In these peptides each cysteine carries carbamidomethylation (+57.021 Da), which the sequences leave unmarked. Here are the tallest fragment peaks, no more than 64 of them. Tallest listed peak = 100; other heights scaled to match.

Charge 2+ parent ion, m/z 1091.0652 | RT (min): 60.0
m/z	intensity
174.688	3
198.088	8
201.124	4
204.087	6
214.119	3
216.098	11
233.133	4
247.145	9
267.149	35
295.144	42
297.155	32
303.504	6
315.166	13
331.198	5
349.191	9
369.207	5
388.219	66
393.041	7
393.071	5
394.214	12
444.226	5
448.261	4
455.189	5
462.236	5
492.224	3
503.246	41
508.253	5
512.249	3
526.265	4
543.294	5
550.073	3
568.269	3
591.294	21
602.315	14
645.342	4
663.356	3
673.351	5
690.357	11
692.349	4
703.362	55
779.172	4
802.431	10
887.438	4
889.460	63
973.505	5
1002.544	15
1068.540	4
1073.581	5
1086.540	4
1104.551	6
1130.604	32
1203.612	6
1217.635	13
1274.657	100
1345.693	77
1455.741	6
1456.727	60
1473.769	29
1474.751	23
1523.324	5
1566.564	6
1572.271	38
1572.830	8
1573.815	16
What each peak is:
* 331.198 = y3 +PSK
* 388.219 = y4 +G
* 503.246 = y5 +D
* 602.315 = y6 +V
* 703.362 = y7 +T
* 802.431 = y8 +V
* 889.460 = y9 +S
* 1002.544 = y10 +L
* 1073.581 = y11 +A
* 1130.604 = y12 +G
* 1217.635 = y13 +S
* 1274.657 = y14 +G
* 1345.693 = y15 +A
* 673.351 = y15^2
* 1473.769 = y16 +Q
* 1572.830 = y17 +V
* 295.144 = b2 +FF
* 394.214 = b3 +V
* 508.253 = b4 +N
* 1455.741 = y16-H2O
* 1456.727 = y16-NH3
* 591.294 = b5-H2O
* 690.357 = b6-H2O
* 267.149 = a2
* 198.088 = internal NT-H2O
* 201.124 = internal TV
* 214.119 = internal VN
* 216.098 = internal NT
* 247.145 = internal FV
* 297.155 = internal VNT-H2O
* 315.166 = internal VNT
* 462.236 = internal FVNT
Top hit: FFVNTVQAGSGALSVTVDGPSK
Estimated confidence: 99%
Close rivals: none close
Chemical formula: C97H153N25O32
Precursor error: +2.1 ppm
Share of listed intensity explained: 79%
Cleavages seen: 18 of 21
Neutral mass: 2180.116 Da

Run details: The origin of the sample is Schistosoma mansoni. Digest: trypsin.